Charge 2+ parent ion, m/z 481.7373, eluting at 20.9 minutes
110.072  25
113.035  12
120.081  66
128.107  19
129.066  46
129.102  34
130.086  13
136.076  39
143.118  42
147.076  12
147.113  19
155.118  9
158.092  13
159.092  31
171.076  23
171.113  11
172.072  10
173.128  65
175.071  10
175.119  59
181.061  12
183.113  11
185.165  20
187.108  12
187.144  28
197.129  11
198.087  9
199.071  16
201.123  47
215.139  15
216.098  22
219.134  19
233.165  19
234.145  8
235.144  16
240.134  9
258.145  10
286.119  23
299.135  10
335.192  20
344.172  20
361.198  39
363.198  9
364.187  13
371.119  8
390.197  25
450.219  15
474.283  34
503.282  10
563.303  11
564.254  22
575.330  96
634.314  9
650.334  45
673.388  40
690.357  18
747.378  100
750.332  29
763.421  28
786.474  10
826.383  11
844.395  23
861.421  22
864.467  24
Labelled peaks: 175.119 = y1 | 361.198 = y2 | 474.283 = y3 | 575.330 = y4 | 690.357 = y5 | 747.378 = y6 | 861.421 = y7 | 216.098 = b2 | 158.092 = y1-17 | 344.172 = y2-17 | 844.395 = y7-17 | 198.087 = b2-18 | 199.071 = b2-17 | 371.119 = b4-17 | 159.092 = imm. W
Top candidate: TNGDTLWR (confidence 0.99)
Elemental formula: C41H63N13O14
Calculated mass: 961.4617 Da
Share of listed intensity explained: 33%
Cleavages seen: 7 of 7
Protein match: Polymeric immunoglobulin receptor (PIGR, P01833)
Species: Homo sapiens
Precursor neutral mass: 961.460 Da
Cleavage: one end was not made by the enzyme

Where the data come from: Sample organism: Homo sapiens. Sample details: material: sputum. The digest was prepared with trypsin. Acquisition instrument: Q Exactive HF.